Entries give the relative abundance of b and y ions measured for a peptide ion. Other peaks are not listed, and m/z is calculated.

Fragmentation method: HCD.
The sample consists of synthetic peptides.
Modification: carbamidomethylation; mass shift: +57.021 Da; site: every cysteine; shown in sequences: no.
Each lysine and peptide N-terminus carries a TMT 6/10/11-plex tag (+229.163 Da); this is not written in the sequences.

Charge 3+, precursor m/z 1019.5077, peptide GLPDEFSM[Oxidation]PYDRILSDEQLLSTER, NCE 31
(175.119 29) [y1]
(400.276 43) [b2]
(612.355 43) [b4]
(741.398 14) [b5]
(780.423 100) [y13++]
(975.511 71) [y8]
(1041.512 43) [y17++]
(1223.084 29) [y20++]
(1329.124 43) [y22++]

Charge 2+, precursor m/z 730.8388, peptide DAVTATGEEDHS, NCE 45
(243.109 45) [y2]
(345.197 82) [b1]
(358.136 9) [y3]
(416.234 100) [b2]
(487.178 4) [y4]
(515.303 85) [b3]
(616.350 74) [b4]
(673.242 3) [y6]
(687.387 40) [b5]
(774.290 3) [y7]
(788.435 19) [b6]
(845.457 18) [b7]
(974.499 10) [b8]
(1103.542 4) [b9]
(1218.569 6) [b10]

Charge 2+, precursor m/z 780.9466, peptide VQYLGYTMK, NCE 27
(329.239 100) [b1]
(376.276 52) [y1]
(457.297 65) [b2]
(507.316 28) [y2]
(608.364 42) [y3]
(620.361 57) [b3]
(733.445 77) [b4]
(771.427 44) [y4]
(790.466 27) [b5]
(828.449 94) [y5]
(941.533 38) [y6]
(953.529 22) [b6]
(1054.577 10) [b7]
(1104.596 33) [y7]
(1185.618 10) [b8]
(1232.655 45) [y8]

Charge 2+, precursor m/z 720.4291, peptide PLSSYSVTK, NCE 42
(327.223 13) [b1]
(376.276 100) [y1]
(440.307 74) [b2]
(477.323 87) [y2]
(527.339 51) [b3]
(576.392 29) [y3]
(614.371 43) [b4]
(663.424 38) [y4]
(777.434 27) [b5]
(826.487 18) [y5]
(864.466 45) [b6]
(913.519 16) [y6]
(963.535 11) [b7]
(1000.551 20) [y7]
(1064.583 7) [b8]
(1113.635 7) [y8]

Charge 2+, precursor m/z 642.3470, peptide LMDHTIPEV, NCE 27
(247.129 2) [y2]
(343.254 13) [b1]
(344.182 100) [y3]
(363.694 2) [b4++]
(414.218 17) [b5++]
(457.266 5) [y4]
(470.760 10) [b6++]
(519.286 2) [b7++]
(583.807 9) [b8++]
(589.322 4) [b3]
(726.381 3) [b4]
(827.428 11) [b5]
(940.512 65) [b6]

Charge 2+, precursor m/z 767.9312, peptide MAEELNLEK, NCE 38
(361.211 77) [b1]
(376.276 100) [y1]
(432.248 44) [b2]
(505.318 47) [y2]
(561.290 61) [b3]
(618.402 33) [y3]
(690.333 83) [b4]
(732.445 41) [y4]
(803.417 42) [b5]
(845.529 29) [y5]
(917.460 54) [b6]
(974.572 18) [y6]
(1030.544 21) [b7]
(1103.615 12) [y7]
(1159.587 20) [b8]
(1174.652 20) [y8]

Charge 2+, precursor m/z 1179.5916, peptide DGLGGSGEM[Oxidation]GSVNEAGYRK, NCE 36
(345.197 100) [b1]
(376.276 67) [y1]
(402.219 56) [b2]
(515.303 44) [b3]
(572.324 33) [b4]
(629.346 22) [b5]
(716.378 22) [b6]
(752.462 22) [y4]
(773.399 11) [b7]
(823.499 67) [y5]
(902.442 44) [b8]
(952.541 11) [y6]
(1007.497 33) [y18++]
(1066.584 33) [y7]
(1165.653 22) [y8]
(1252.685 11) [y9]
(1309.706 33) [y10]

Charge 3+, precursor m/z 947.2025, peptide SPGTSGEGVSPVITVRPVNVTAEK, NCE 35
(317.202 100) [b1]
(376.276 41) [y1]
(471.276 7) [b3]
(505.318 14) [y2]
(572.324 14) [b4]
(576.355 14) [y3]
(621.872 3) [y9++]
(659.356 10) [b5]
(671.406 3) [y10++]
(677.403 21) [y4]
(716.378 7) [b6]
(721.930 7) [y11++]
(776.472 7) [y5]
(778.472 3) [y12++]
(845.420 21) [b7]
(876.533 24) [y14++]
(877.486 10) [b16++]
(890.514 10) [y6]
(902.442 24) [b8]
(920.049 24) [y15++]
(989.583 3) [y7]
(998.094 34) [y17++]
(1001.510 21) [b9]
(1062.615 7) [y18++]
(1086.636 45) [y8]
(1088.542 28) [b10]
(1091.126 17) [y19++]
(1134.642 21) [y20++]
(1185.166 10) [y21++]
(1213.676 10) [y22++]
(1232.666 10) [b23++]
(1262.203 76) [y23++]
(1284.663 10) [b12]
(1397.747 7) [b13]
(1442.853 7) [y11]
(1555.937 3) [y12]
(1752.058 10) [y14]
(1839.090 10) [y15]

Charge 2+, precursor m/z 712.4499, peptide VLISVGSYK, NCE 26
(329.239 68) [b1]
(376.276 22) [y1]
(442.323 64) [b2]
(539.339 15) [y2]
(555.407 66) [b3]
(626.371 13) [y3]
(642.439 31) [b4]
(683.393 66) [y4]
(741.507 27) [b5]
(782.461 26) [y5]
(798.529 13) [b6]
(869.493 100) [y6]
(885.561 8) [b7]
(982.577 53) [y7]
(1048.624 4) [b8]
(1095.661 68) [y8]

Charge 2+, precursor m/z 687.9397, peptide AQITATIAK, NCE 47
(301.207 89) [b1]
(331.226 12) [y4++]
(376.276 57) [y1]
(429.266 100) [b2]
(447.313 43) [y2]
(542.350 30) [b3]
(560.397 15) [y3]
(643.398 38) [b4]
(661.445 10) [y4]
(714.435 26) [b5]
(732.482 8) [y5]
(815.482 21) [b6]
(833.529 8) [y6]

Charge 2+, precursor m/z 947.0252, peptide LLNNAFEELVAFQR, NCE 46
(175.119 56) [y1]
(303.178 12) [y2]
(343.254 100) [b1]
(450.246 11) [y3]
(456.338 37) [b2]
(521.283 15) [y4]
(570.381 38) [b3]
(620.352 9) [y5]
(684.424 53) [b4]
(733.436 16) [y6]
(755.461 53) [b5]
(862.478 10) [y7]
(902.530 17) [b6]
(991.521 4) [y8]
(1031.572 17) [b7]
(1138.589 3) [y9]
(1160.615 16) [b8]
(1209.626 4) [y10]
(1273.699 2) [b9]
(1323.669 2) [y11]
(1437.712 2) [y12]
(1550.796 1) [y13]